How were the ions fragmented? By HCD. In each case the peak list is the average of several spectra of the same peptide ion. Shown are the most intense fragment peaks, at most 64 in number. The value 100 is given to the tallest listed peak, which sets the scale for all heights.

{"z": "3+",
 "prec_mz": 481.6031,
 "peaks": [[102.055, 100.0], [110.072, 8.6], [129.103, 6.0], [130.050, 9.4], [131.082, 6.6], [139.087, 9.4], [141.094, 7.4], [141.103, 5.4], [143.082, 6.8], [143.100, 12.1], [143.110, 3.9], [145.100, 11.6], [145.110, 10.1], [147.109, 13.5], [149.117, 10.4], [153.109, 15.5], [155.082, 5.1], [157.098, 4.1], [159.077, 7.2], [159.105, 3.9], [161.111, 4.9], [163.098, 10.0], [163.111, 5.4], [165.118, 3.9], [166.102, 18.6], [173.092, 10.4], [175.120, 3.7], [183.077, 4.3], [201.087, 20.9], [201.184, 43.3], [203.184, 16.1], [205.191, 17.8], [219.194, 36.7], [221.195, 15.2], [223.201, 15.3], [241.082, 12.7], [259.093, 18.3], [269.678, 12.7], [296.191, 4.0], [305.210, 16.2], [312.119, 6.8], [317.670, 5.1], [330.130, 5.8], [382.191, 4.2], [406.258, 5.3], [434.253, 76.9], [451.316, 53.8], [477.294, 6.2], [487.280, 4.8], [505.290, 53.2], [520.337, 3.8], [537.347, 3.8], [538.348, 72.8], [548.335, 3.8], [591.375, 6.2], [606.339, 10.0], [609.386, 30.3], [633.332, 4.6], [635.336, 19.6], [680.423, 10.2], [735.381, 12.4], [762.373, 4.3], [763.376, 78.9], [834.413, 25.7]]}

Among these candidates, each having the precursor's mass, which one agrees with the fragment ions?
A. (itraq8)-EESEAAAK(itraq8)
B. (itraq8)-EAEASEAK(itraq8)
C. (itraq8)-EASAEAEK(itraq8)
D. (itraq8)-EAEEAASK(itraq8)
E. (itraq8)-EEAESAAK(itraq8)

D
The counts of b and y ions that match are 3 for A, 3 for B, 3 for C, 9 for D and 5 for E.

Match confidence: confident
Assigned peaks: y1 +K(itraq8) = 451.316; y2 +S = 538.348; y2^2+ = 269.678; y3 +A = 609.386; y4 +A = 680.423; b1 +(itraq8)-E = 434.253; b2 +A = 505.290; b4 +EE = 763.376; b5 +A = 834.413; y2-H2O = 520.337; y3-H2O = 591.375; y3-H2O^2+ = 296.191; b2-H2O = 487.280; a1 = 406.258; a2 = 477.294; a3 = 606.339; a4 = 735.381; internal AS-CO = 131.082; internal AA = 143.082; internal AS = 159.077; internal AE-CO = 173.092; internal AE-H2O = 183.077; internal AE = 201.087; internal EE-H2O = 241.082; internal EE = 259.093; internal AEE-H2O = 312.119; internal AEE = 330.130; Imm-E = 102.055; cleaved tag = 305.210